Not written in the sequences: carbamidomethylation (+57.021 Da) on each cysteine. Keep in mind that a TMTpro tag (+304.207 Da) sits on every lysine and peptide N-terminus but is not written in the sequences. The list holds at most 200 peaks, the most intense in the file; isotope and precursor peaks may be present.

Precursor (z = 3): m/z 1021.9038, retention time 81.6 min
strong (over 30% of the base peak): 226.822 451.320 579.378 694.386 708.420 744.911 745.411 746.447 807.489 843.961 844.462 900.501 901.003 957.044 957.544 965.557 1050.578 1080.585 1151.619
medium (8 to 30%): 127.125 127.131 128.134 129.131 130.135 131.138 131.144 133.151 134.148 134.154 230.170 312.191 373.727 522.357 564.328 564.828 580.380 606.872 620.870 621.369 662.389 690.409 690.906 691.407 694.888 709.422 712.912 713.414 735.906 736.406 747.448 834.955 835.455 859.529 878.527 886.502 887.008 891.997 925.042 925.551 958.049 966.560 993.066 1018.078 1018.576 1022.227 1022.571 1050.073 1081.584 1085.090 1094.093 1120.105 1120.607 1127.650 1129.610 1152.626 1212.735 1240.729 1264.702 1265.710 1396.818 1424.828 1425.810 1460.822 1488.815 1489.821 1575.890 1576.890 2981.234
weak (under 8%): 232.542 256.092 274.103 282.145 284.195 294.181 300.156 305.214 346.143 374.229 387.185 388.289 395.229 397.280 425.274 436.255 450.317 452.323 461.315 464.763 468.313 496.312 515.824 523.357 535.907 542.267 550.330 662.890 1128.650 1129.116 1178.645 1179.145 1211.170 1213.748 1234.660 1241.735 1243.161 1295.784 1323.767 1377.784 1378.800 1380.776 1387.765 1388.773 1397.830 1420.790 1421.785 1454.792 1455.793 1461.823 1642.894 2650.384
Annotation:
y1	451.320
y2	522.357
y3	579.378
y4	708.420
y5	807.489
y6	878.527
y7	965.557
y8	1080.585
y9	1151.619
y10	1264.702
y11	1377.784
y13	1575.890
b1	461.315
b4	746.447
b4++	373.727
b5	859.529
b8	1127.650
b8++	564.328
b9	1240.729
b9++	620.870
b10	1387.765
b10++	694.386
b11	1488.815
b11++	744.911
b13++	843.961
b14++	900.501
b15++	957.044
b17++	1050.073
b19++	1129.116
b20++	1178.645
b21++	1243.161
y4-H2O	690.409
y12-H2O	1460.822
y19-H2O++	1094.093
b10-CH4SO	1323.767
b11-H2O++	735.906
b13-H2O++	834.955
b14-NH3++	891.997
b19-H2O++	1120.105
b19-NH3++	1120.607
b21-NH3++	1234.660
a9	1212.735
internal-ADS-H2O	256.092
internal-ADS	274.103
internal-TPT-H2O	282.145
internal-PTI-H2O	294.181
internal-TPT	300.156
internal-PTI	312.191
internal-M[Oxidation]TP	346.143
internal-LADS	387.185
internal-PTIL	425.274
internal-PTILA	496.312
tag ion	305.214
reporter	127.125
reporter	127.131
reporter	128.134
reporter	129.131
reporter	130.135
reporter	131.138
reporter	131.144
reporter	133.151
reporter	134.148
reporter	134.154
b4++ isotope	374.229
y1 isotope	452.323
y2 isotope	523.357
b8++ isotope	564.828
y3 isotope	580.380
b9++ isotope	621.369
y4-H2O isotope	691.407
b10++ isotope	694.888
y4 isotope	709.422
b11-H2O++ isotope	736.406
b11++ isotope	745.411
b4 isotope	747.448
b13-H2O++ isotope	835.455
b13++ isotope	844.462
b14++ isotope	901.003
b15++ isotope	957.544
b15++ 2nd isotope	958.049
y7 isotope	966.560
b17++ isotope	1050.578
y8 isotope	1081.584
b8 isotope	1128.650
b19++ isotope	1129.610
y9 isotope	1152.626
b20++ isotope	1179.145
a9 isotope	1213.748
b9 isotope	1241.735
y10 isotope	1265.710
b10 isotope	1388.773
y12-H2O isotope	1461.823
b11 isotope	1489.821
y13 isotope	1576.890
Best candidate: RLGDLPGNLM[Oxidation]TPTILADSAVEGAK
Confidence: confident
Modifications: oxidation on M10 | Elemental formula: C121[13C]14H229N31[15N]4O42S | Theoretical neutral mass: 3062.6931 Da | Mass error: -1.2 ppm | Share of listed intensity explained: 81% | Bond coverage: 18 of 23 | Source protein: Probable cytosol aminopeptidase (pepA, Q6MH10) | Residues: 186-209 | Species: Bdellovibrio bacteriovorus | Stretches of unproven order: L2-D4, P6-N8, P12-T13

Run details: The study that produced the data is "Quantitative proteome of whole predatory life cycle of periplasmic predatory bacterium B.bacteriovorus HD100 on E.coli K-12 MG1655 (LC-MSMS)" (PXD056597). organism=Bdellovibrio bacteriovorus HD100. Conditions of this sample: strain: HD100 and K-12 MG1655; material: cell pellet; genotype: wild type; medium: Ca/HEPES buffer. Cleavage enzyme: trypsin. The mass spectrometer used for acquisition was Orbitrap Fusion Lumos.